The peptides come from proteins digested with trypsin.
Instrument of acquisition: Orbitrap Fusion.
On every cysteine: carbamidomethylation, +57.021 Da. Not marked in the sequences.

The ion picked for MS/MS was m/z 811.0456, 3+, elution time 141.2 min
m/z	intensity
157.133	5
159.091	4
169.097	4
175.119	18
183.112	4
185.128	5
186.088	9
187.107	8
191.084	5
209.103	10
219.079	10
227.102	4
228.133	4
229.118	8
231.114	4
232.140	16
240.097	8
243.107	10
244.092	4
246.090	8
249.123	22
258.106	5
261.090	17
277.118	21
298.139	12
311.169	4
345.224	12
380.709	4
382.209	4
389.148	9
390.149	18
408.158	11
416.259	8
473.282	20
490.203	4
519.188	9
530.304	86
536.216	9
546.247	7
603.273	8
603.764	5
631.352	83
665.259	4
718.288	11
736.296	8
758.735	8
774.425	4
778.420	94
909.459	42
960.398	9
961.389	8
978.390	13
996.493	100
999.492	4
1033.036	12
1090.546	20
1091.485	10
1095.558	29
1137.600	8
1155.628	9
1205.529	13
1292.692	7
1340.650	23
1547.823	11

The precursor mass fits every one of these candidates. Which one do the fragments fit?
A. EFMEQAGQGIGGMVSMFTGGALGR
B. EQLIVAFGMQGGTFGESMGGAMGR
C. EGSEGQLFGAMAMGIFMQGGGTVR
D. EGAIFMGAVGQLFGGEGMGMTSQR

A

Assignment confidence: near certain, 99%
Peak identities:
mz,ion
157.133,AL-CO internal
169.097,VS-H2O internal
175.119,y1
185.128,AL internal
186.088,GQ internal
187.107,VS internal
191.084,SM-CO internal
219.079,SM internal
228.133,GIG internal
231.114,MV internal
232.140,y2
240.097,EQ-H2O internal
243.107,GQG internal
246.090,GGM internal
249.123,a2
258.106,EQ internal
261.090,ME internal
277.118,b2
345.224,y3
380.709,y8-H2O^2+
389.148,MEQ internal
390.149,b3-H2O
408.158,b3
416.259,y4
473.282,y5
519.188,b4-H2O
530.304,y6
536.216,FMEQ internal
631.352,y7
665.259,b5
718.288,b6-H2O
736.296,b6
778.420,y8
909.459,y9
978.390,b9
996.493,y10
1091.485,b10
1095.558,y11
1205.529,b12
1340.650,y14